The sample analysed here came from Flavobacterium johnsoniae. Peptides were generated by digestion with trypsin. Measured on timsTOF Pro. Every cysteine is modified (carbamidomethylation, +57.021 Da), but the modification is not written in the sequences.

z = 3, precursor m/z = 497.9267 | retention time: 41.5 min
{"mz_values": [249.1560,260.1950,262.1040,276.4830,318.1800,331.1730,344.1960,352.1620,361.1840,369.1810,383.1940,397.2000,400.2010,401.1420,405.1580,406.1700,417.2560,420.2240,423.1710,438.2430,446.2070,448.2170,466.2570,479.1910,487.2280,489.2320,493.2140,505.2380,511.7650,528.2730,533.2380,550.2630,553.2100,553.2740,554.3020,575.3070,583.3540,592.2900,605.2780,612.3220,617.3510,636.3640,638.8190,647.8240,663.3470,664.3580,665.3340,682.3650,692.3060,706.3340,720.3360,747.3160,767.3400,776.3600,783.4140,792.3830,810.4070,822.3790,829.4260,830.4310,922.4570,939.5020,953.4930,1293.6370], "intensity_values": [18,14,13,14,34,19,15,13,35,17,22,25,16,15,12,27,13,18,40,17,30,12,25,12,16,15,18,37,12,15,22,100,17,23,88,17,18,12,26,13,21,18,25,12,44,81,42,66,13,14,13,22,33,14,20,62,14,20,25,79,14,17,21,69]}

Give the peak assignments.
y(2): 260.1950
y(4): 554.3020
y(5): 682.3650
y(6): 829.4260
y(10)²⁺: 638.8190
b(5): 550.2630
b(6): 663.3470
b(7): 810.4070
y(5)-NH3: 665.3340
b(3)-H2O: 361.1840
b(5)-NH3: 533.2380
b(7)-NH3²⁺: 397.2000
int. QMY: 423.1710
int. YGNL: 448.2170

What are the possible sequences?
{"SKYGNLFQMYLK": "99%"}

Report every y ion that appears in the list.
y2, y4, y5, y6 and y10.